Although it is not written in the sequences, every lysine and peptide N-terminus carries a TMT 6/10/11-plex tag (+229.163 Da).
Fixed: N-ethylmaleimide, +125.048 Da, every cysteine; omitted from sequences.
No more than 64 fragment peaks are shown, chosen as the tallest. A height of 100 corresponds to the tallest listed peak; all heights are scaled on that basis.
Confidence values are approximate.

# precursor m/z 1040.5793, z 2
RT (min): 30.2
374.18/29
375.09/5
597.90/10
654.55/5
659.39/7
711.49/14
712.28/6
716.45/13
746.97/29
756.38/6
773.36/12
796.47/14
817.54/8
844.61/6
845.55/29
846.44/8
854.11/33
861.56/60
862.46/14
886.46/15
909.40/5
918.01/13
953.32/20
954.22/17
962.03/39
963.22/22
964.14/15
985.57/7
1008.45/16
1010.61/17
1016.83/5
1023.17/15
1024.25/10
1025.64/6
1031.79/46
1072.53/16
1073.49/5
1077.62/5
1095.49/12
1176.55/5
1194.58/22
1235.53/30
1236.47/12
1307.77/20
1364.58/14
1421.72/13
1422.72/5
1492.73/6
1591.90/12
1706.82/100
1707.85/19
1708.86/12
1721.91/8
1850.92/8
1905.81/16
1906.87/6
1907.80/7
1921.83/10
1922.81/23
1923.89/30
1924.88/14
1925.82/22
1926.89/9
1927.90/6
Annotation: y3 at 374.18, y3 isotope at 375.09, b7^2 at 654.55, y6 at 659.39, b8^2 at 711.49, b2 at 716.45, b9^2 at 746.97, y7-NH3 at 756.38, y7 at 773.36, b10^2 at 796.47, a3 at 817.54, b3 at 845.55, b3 isotope at 846.44, b11^2 at 854.11, y13^2 at 861.56, y8 at 886.46, b12^2 at 918.01, y9 at 985.57, b4 at 1008.45, prec-H2O^2 at 1031.79, y10 at 1072.53, y10 isotope at 1073.49, b5-H2O at 1077.62, b5 at 1095.49, b6-H2O at 1176.55, b6 at 1194.58, y11 at 1235.53, y11 isotope at 1236.47, b7 at 1307.77, y12 at 1364.58, b8 at 1421.72, b8 isotope at 1422.72, b9 at 1492.73, b10 at 1591.90, b11 at 1706.82, b11 isotope at 1707.85, y13 at 1721.91, b13 at 1905.81, b13 isotope at 1906.87
Suggested sequence: EKEYSVLNAVDQAR [0.99]
Formula: C85[13C]8H152N22[15N]2O29; Mass error: +3.6 ppm; Matched intensity: 67%; Backbone bonds with an ion: 13 of 13; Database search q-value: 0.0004; Precursor neutral mass: 2079.144 Da; Order not fixed by the main ion series: none

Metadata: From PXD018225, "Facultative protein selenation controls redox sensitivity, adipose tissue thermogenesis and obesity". Derived from Mus musculus. Proteins were cut into peptides with trypsin. Acquisition details: instrument LTQ Orbitrap Velos, fragmentation CID. Low-resolution MS/MS; allow 0.5 m/z on fragment masses.